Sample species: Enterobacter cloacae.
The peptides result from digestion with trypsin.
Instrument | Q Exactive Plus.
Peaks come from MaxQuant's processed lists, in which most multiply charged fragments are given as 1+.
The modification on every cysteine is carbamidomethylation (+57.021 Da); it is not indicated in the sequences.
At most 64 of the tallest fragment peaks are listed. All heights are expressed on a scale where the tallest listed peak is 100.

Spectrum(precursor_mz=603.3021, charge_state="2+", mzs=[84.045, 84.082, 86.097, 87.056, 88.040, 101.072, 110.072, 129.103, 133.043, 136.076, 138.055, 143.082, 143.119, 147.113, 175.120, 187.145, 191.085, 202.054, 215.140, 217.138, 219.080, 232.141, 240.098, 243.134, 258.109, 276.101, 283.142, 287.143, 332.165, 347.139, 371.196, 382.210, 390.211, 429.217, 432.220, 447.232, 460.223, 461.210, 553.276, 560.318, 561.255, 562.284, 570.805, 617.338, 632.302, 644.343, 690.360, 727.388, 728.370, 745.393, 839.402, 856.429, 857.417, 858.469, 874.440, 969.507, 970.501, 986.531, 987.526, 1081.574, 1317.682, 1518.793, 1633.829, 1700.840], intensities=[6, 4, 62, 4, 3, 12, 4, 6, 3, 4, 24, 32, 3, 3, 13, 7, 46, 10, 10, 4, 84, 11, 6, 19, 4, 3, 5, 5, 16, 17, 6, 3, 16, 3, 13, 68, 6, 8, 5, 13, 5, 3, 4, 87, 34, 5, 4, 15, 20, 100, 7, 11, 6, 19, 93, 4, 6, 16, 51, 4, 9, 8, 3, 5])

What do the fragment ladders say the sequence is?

Since the precursor at m/z 603.3021 has charge 2+, its neutral mass is 1204.590 Da.

Starting from water plus a proton (19.018), the y series reads from the C-terminus:
y1 175.120: +156.102 = R
y2 232.141: +57.021 = G
y4 390.211: +158.070 = a gap that could be A + S, or G + T
y5 447.232: +57.021 = G
y6 560.318: +113.086 = L/I
y7 617.338: +57.020 = G
y8 745.393: +128.055 = Q
y9 874.440: +129.047 = E
y10 987.526: +113.086 = L/I
From the last y ion to the whole peptide (MH+): 218.07 = a gap that could be A + M(+15.99), or M + S

b series, N-terminal residue first, counted from a proton (1.007):
b2 219.080: +218.073 = a gap that could be A + M(+15.99), or M + S
b3 332.165: +113.085 = L/I
b4 461.210: +129.045 = E

What the steps support is {218.073}LEQGLG{158.070}GR; they leave the rest open. Mass does not tell L from I, so L stands for either.

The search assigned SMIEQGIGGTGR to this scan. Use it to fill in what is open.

SM accounts for the 218.073 gap (calc. 218.073).
GT accounts for the 158.070 gap (calc. 158.069).
Calculated mass 1204.587 Da; observed 1204.590 Da.

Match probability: 99%
Ion assignments:
* 84.045 = Imm-E-H2O
* 86.097 = Imm-L/I
* 101.072 = Imm-Q
* 175.120 = y1
* 191.085 = a2
* 215.140 = internal IE-CO
* 219.080 = b2
* 232.141 = y2
* 240.098 = internal EQ-H2O
* 243.134 = internal IE
* 258.109 = internal EQ
* 332.165 = b3
* 371.196 = internal IEQ
* 390.211 = y4
* 429.217 = y5-H2O
* 447.232 = y5
* 461.210 = b4
* 560.318 = y6
* 617.338 = y7
* 727.388 = y8-H2O
* 728.370 = y8-NH3
* 745.393 = y8
* 856.429 = y9-H2O
* 857.417 = y9-NH3
* 874.440 = y9
* 969.507 = y10-H2O
* 970.501 = y10-NH3
* 987.526 = y10